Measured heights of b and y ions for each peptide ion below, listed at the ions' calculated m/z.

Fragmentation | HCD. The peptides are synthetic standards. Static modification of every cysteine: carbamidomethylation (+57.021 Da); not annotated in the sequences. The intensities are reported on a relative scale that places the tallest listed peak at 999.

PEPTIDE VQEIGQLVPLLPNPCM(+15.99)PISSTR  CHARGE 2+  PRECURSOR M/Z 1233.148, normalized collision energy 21
[
175.119=7 y1
357.177=9 b3
450.231=37 y4
470.261=34 b4
655.341=46 b6
660.367=59 y6
768.425=174 b7
799.905=15 y14^2
867.493=738 b8
970.011=15 y17^2
998.521=34 y18^2
1064.486=93 y9
1077.630=116 b10
1119.585=14 y20^2
1190.714=304 b11
1275.582=581 y11
1388.666=119 y12
1401.810=55 b13
1598.803=999 y14
1658.893=12 b15
1697.871=98 y15
1810.955=17 y16
]

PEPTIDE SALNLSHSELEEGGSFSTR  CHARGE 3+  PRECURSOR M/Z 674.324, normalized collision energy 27
[
159.076=181 b2
272.160=112 b3
276.167=36 y2
363.199=220 y3
386.203=38 b4
470.230=35 b9^2
499.287=39 b5
510.267=196 y4
526.772=112 b10^2
591.293=142 b11^2
597.299=157 y5
654.321=274 y6
655.815=32 b12^2
684.326=30 b13^2
711.342=999 y7
718.326=28 y13^2
761.842=170 y14^2
818.384=85 y15^2
840.385=579 y8
875.406=316 y16^2
931.948=302 y17^2
939.453=370 b9
969.427=226 y9
1052.537=322 b10
1082.511=31 y10
1181.580=220 b11
]

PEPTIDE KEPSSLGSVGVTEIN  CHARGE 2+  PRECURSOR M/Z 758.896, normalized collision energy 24
[
133.061=273 y1
246.145=561 y2
258.145=99 b2
375.187=104 y3
442.230=41 b4
471.748=30 b10^2
476.235=209 y4
521.282=67 b11^2
529.262=65 b5
571.806=173 b12^2
575.304=28 y5
632.325=135 y6
636.328=999 b13^2
642.346=229 b6
692.870=704 b14^2
699.367=77 b7
731.393=69 y7
786.399=113 b8
875.447=66 y9
885.468=313 b9
942.489=93 b10
1041.557=524 b11
1142.605=187 b12
1259.648=99 y13
1271.648=547 b13
1384.732=70 b14
]

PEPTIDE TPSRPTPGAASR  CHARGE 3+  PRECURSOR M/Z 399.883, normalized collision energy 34
[
175.119=138 y1
199.108=65 b2
262.151=67 y2
270.150=126 b5^2
279.653=304 y6^2
320.674=14 b6^2
333.188=156 y3
378.704=17 y8^2
404.225=188 y4
442.241=64 b4
456.754=54 y9^2
461.247=587 y5
500.270=876 y10^2
539.294=187 b5
548.797=999 y11^2
558.299=392 y6
640.341=72 b6
659.347=19 y7
756.400=220 y8
794.416=28 b8
]

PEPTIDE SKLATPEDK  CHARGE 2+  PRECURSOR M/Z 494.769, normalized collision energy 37
[
147.113=195 y1
216.134=351 b2
262.140=405 y2
329.218=125 b3
391.182=63 y3
400.255=32 b4
451.253=25 y8^2
488.235=999 y4
501.303=23 b5
589.283=201 y5
660.320=223 y6
773.404=305 y7
842.425=4 b8
]

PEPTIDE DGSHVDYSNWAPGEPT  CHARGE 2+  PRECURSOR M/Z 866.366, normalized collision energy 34
[
120.066=37 y1
217.118=999 y2
346.161=15 y3
397.147=195 b4
403.182=6 y4
496.215=185 b5
500.235=312 y5
571.272=26 y6
581.233=8 b10^2
611.242=168 b6
774.305=111 b7
861.337=59 b8
975.380=129 b9
1161.460=92 b10
1232.497=95 b11
1515.614=8 b14
]

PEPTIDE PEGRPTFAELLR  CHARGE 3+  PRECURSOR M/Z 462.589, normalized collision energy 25
[
175.119=55 y1
201.147=2 y3^2
220.616=12 b4^2
227.103=70 b2
265.668=2 y4^2
269.143=2 b5^2
284.124=2 b3
288.203=21 y2
301.187=10 y5^2
319.666=22 b6^2
374.721=7 y6^2
393.201=51 b7^2
401.287=65 y3
428.719=52 b8^2
440.225=10 b4
473.771=16 y8^2
493.241=64 b9^2
530.330=76 y4
549.783=34 b10^2
551.822=6 y9^2
580.333=642 y10^2
601.367=73 y5
606.325=4 b11^2
638.326=9 b6
644.854=999 y11^2
748.435=15 y6
785.394=13 b7
849.483=3 y7
856.431=7 b8
946.536=18 y8
985.474=10 b9
1098.558=7 b10
]